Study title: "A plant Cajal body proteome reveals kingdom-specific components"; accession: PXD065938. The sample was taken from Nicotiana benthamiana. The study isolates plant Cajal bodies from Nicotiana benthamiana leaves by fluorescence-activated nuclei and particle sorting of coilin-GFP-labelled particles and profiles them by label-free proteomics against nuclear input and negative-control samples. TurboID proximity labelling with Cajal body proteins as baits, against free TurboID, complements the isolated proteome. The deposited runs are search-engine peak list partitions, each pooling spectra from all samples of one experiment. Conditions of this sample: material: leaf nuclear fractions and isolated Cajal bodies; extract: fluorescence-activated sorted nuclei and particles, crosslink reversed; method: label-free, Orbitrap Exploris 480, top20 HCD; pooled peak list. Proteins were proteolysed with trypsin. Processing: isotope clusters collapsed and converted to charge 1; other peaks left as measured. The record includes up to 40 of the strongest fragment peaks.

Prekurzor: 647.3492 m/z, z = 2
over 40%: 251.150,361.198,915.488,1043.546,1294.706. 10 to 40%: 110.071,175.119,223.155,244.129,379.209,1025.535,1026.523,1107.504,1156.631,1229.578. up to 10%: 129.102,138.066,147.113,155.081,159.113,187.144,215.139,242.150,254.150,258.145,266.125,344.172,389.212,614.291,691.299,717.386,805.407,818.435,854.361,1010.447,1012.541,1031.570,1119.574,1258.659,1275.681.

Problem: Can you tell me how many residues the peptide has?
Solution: The peptide has 12 residues.

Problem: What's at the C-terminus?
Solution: It is arginine (R).

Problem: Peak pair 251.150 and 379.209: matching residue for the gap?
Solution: With a residue mass of 128.059, glutamine (Q) matches the gap of 128.059.

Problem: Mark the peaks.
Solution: y1 +R 175.12 | y3 +VD 389.21 | y7 717.39 | y8 +T 818.44 | y9 +P 915.49 | y10 +Q 1043.55 | y11 +L 1156.63 | b2 +HL 251.15 | b3 +Q 379.21 | b11 1119.57 | y10-H2O 1025.54 | y10-NH3 1026.52 | b3-H2O 361.20 | a2 223.16 | internal-LQ 242.15 | internal-SAV 258.15 | Imm-H 110.07

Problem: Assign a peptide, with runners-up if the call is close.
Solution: HLQPTASAVVDR
Match probability: 99%

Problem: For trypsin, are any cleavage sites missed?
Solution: No missed sites.

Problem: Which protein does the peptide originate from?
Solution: Uncharacterized protein LOC107761629 (LOC107761629, A0AC58T9L0, Nicotiana tabacum), residues 330 to 341.

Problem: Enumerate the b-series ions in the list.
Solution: b2, b3 and b11.

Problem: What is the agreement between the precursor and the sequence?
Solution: The calculated m/z comes out at 647.3491, for an error of +0.1 ppm.